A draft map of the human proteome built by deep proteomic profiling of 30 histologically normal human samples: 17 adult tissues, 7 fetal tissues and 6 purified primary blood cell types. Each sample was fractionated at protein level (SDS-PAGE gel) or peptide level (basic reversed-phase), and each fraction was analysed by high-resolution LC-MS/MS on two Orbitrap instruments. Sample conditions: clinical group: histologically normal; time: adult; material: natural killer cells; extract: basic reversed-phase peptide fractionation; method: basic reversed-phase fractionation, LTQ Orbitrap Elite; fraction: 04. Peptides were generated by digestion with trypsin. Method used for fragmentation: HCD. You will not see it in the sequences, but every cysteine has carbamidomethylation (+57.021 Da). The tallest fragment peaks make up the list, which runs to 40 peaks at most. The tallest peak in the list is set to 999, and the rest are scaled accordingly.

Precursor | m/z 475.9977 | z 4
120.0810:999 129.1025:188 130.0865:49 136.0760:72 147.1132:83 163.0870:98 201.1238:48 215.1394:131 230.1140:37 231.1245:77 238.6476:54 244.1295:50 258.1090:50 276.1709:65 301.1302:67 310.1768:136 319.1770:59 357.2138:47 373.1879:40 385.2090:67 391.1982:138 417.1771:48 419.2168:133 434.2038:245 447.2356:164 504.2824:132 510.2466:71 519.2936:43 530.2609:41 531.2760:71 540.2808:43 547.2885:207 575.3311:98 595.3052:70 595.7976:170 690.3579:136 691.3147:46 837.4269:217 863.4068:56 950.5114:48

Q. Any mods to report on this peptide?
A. Yep: carbamylation on the N-terminus.

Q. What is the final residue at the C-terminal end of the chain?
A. The residue is lysine (K).

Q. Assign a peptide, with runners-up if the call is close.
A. (carb)-FKDIFQEIFDKHYK (99%)

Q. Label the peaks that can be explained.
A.
F immonium: 120.0810
y1-H2O: 129.1025
y1-NH3: 130.0865
Y immonium: 136.0760
y1: 147.1132
a1: 163.0870
internal QE-CO: 230.1140
internal KD: 244.1295
internal QE: 258.1090
internal HY: 301.1302
y2: 310.1768
b2: 319.1770
internal KDI: 357.2138
internal FDK: 391.1982
b3-NH3: 417.1771
y6 2+: 419.2168
b3: 434.2038
y3: 447.2356
internal KDIF: 504.2824
a4: 519.2936
b4-NH3: 530.2609
y8 2+: 540.2808
b4: 547.2885
y4: 575.3311
y9-H2O 2+: 595.3052
y9-NH3 2+: 595.7976
y5: 690.3579
y6: 837.4269
y7: 950.5114

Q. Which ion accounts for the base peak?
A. mz=120.0810; ion=F immonium; description=the immonium ion of phenylalanine

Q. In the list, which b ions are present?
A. b2, b3 and b4.